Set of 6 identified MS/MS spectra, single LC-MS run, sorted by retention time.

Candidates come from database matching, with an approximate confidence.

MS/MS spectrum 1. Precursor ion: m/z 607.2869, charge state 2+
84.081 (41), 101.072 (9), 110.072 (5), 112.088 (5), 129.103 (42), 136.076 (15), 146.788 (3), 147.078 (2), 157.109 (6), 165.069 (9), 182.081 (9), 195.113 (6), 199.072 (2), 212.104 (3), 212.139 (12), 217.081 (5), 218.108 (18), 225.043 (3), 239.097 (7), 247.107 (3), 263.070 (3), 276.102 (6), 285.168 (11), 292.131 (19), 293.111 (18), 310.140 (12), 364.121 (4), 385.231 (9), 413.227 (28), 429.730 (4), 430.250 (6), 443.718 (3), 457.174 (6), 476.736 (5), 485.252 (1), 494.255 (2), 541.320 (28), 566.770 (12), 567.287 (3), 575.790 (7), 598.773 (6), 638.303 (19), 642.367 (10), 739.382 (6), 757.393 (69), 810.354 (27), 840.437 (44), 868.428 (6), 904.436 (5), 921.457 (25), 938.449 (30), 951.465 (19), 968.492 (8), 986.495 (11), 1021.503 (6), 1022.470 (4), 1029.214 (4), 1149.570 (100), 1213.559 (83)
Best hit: RQQKTDM(+15.99)QY
Estimated confidence: confident
Theoretical neutral mass: 1212.5557 Da | Explained intensity: 51%
Ion assignments: 84.08: imm. K-NH3, 101.07: imm. Q, 112.09: imm. R-NH3, 136.08: imm. Y, 182.08: y1, 285.17: b2, 292.13: y2-H2O, 293.11: y2-NH3, 310.14: y2, 385.23: a3, 413.23: b3, 443.72: b7-H2O²⁺, 457.17: y3, 541.32: b4, 598.77: p-NH3²⁺, 642.37: b5, 739.38: b6-H2O, 757.39: b6, 840.44: b7-CH4SO, 904.44: b7, 968.49: b8-CH4SO, 1213.56: p

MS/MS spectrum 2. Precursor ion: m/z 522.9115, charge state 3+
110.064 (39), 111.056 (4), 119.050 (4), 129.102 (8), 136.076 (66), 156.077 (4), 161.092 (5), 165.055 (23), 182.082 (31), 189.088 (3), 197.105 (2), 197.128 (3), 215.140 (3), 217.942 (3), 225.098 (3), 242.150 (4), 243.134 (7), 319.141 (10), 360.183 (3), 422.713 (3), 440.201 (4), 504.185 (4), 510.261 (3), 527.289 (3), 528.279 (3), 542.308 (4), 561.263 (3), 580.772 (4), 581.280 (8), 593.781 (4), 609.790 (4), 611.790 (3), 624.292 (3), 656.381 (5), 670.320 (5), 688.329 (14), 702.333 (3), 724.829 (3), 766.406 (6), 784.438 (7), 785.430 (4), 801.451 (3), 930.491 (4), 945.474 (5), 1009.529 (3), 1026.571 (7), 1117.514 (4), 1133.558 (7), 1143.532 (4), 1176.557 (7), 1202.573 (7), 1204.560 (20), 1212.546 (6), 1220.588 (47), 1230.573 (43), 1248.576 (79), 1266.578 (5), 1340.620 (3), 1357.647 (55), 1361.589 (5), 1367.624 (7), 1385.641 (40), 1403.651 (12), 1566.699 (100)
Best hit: TSDRLDRESTSHY
Estimated confidence: confident
Theoretical neutral mass: 1565.7070 Da | Explained intensity: 54%
Ion assignments: 136.08: imm. Y, 161.09: a2, 182.08: y1, 189.09: b2, 197.11: internal SH-CO, 225.10: internal SH, 319.14: y2, 422.71: b7²⁺, 440.20: y7²⁺, 581.28: b10²⁺, 670.32: b6-H2O, 688.33: b6, 724.83: y12-NH3²⁺, 1143.53: b10-H2O, 1220.59: a11, 1230.57: b11-H2O, 1248.58: b11, 1357.65: a12, 1367.62: b12-H2O, 1385.64: b12

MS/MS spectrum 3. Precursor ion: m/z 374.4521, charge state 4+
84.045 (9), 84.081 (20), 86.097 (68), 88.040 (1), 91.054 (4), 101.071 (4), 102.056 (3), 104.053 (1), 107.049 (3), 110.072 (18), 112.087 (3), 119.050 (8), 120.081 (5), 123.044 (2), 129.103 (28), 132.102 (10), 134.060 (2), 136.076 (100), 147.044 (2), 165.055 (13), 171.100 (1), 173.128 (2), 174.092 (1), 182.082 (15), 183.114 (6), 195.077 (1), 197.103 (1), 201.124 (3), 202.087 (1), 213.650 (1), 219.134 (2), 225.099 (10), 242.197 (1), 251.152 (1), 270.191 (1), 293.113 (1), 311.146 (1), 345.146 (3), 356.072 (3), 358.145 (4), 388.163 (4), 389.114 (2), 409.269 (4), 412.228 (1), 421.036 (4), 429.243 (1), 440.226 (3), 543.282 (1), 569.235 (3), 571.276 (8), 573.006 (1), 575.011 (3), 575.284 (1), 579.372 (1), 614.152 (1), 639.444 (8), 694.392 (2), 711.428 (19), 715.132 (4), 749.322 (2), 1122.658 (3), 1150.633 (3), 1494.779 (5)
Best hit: RIRLGDSKSHYY
Estimated confidence: confident
Theoretical neutral mass: 1493.7739 Da | Explained intensity: 64%
Ion assignments: 84.08: imm. K-NH3, 86.10: imm. L/I, 88.04: imm. D, 110.07: imm. H, 112.09: imm. R-NH3, 136.08: imm. Y, 182.08: y1, 197.10: internal SH-CO, 213.65: b3²⁺, 225.10: internal SH, 242.20: a2, 270.19: b2, 345.15: y2, 388.16: internal SHY, 409.27: b3-NH3, 440.23: internal SKSH, 569.24: y4, 579.37: b5-NH3, 694.39: b6-NH3, 711.43: b6, 1150.63: b10, 1494.78: p

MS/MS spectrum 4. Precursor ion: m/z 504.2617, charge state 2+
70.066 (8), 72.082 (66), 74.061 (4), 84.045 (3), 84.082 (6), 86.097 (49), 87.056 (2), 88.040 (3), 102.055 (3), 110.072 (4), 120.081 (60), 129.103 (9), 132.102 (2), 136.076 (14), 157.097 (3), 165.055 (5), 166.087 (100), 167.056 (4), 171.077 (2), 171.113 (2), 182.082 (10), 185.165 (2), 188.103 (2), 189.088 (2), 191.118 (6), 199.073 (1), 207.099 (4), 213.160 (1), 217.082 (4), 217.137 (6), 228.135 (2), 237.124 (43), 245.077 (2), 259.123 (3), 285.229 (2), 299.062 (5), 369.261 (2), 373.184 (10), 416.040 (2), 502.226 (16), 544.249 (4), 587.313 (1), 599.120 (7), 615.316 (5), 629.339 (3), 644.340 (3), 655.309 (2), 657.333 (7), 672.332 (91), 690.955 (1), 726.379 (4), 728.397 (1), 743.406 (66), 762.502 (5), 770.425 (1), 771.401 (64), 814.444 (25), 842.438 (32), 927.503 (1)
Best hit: RTDEIGVAF
Estimated confidence: confident
Theoretical neutral mass: 1006.5084 Da | Explained intensity: 84%
Ion assignments: 72.08: imm. V, 74.06: imm. T, 84.05: imm. E-H2O, 86.10: imm. L/I, 88.04: imm. D, 102.06: imm. E, 120.08: imm. F, 129.10: internal GV-CO, 157.10: internal GV, 166.09: y1, 171.11: internal IG, 189.09: internal TD-CO, 199.07: internal TD-H2O, 217.08: internal TD, 228.14: internal GVA, 237.12: y2, 245.08: internal DE, 373.18: b3, 502.23: b4, 587.31: a5, 615.32: b5, 644.34: a6, 655.31: b6-NH3, 672.33: b6, 743.41: a7, 771.40: b7, 814.44: a8, 842.44: b8

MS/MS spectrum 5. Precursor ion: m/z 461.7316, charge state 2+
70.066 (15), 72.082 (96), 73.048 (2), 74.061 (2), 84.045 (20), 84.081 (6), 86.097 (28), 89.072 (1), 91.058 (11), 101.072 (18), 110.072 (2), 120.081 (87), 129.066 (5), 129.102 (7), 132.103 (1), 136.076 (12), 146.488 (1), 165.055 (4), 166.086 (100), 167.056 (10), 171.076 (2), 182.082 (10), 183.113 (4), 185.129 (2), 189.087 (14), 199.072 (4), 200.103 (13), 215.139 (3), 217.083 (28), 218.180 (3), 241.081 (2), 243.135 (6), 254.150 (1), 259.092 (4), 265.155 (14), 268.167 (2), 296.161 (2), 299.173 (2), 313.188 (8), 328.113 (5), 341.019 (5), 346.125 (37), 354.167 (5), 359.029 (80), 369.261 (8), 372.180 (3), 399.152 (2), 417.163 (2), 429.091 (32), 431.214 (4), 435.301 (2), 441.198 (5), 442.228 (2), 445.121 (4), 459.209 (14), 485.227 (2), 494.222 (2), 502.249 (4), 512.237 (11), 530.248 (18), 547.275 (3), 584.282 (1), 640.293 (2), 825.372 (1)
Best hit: SEELAQVF
Estimated confidence: confident
Theoretical neutral mass: 921.4444 Da | Explained intensity: 69%
Ion assignments: 72.08: imm. V, 84.05: imm. E-H2O, 86.10: imm. L/I, 101.07: imm. Q, 120.08: imm. F, 166.09: y1, 185.13: internal LA, 189.09: a2, 199.07: b2-H2O, 200.10: internal AQ, 215.14: internal EL-CO, 217.08: b2, 241.08: internal EE-H2O, 243.14: internal EL, 259.09: internal EE, 265.16: y2, 299.17: internal AQV, 313.19: internal LAQ, 328.11: b3-H2O, 346.13: b3, 354.17: internal EEL-H2O, 372.18: internal EEL, 431.21: a4, 441.20: b4-H2O, 442.23: internal ELAQ, 459.21: b4, 502.25: a5, 512.24: b5-H2O, 530.25: b5, 640.29: b6-H2O

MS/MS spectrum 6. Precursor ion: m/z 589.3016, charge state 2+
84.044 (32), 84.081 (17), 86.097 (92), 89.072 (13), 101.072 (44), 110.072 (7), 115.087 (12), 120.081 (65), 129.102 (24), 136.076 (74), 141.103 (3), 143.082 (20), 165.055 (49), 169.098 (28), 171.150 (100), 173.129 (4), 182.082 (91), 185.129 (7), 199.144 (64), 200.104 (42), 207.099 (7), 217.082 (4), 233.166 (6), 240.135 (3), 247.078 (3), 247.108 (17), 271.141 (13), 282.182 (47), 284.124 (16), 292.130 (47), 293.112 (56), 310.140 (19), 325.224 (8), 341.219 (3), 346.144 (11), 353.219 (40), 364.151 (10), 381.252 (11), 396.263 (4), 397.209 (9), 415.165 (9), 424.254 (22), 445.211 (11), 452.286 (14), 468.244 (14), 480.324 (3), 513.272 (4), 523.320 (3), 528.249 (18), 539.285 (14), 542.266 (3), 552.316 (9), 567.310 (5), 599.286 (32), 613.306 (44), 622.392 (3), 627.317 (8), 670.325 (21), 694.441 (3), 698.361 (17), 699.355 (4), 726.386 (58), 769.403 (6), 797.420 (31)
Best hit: VVMDPALAAQY
Estimated confidence: confident
Theoretical neutral mass: 1176.5849 Da | Explained intensity: 72%
Ion assignments: 84.04: imm. Q-NH3, 86.10: imm. L/I, 101.07: imm. Q, 115.09: internal AA-CO, 136.08: imm. Y, 141.10: internal PA-CO, 143.08: internal AA, 169.10: internal PA, 171.15: a2, 182.08: y1, 185.13: internal AL, 199.14: b2, 200.10: internal AQ, 271.14: internal AAQ, 282.18: internal PAL, 284.12: internal DPA, 292.13: y2-H2O, 293.11: y2-NH3, 310.14: y2, 346.14: internal VMD, 353.22: internal PALA, 364.15: y3-NH3, 397.21: internal DPAL, 415.17: internal MDPA, 424.25: internal PALAA, 445.21: b4, 542.27: b5, 552.32: internal PALAAQ, 613.31: b6, 726.39: b7, 797.42: b8

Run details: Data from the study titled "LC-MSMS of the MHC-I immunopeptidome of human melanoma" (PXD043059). The sample under study is from Homo sapiens. The study maps the MHC class I immunopeptidome of human melanoma to identify tumor antigens for immunotherapy. HLA class I-bound peptides were immunopurified and sequenced by LC-MS/MS, and the peptides were identified against sample-specific databases built from RNA-sequencing. The deposited runs come from several melanoma samples (cell lines or tumor tissues), each injected once or twice, with no treatment groups. Proteolytic digestion was not part of the sample preparation. What were the spectra measured on? orbitrap.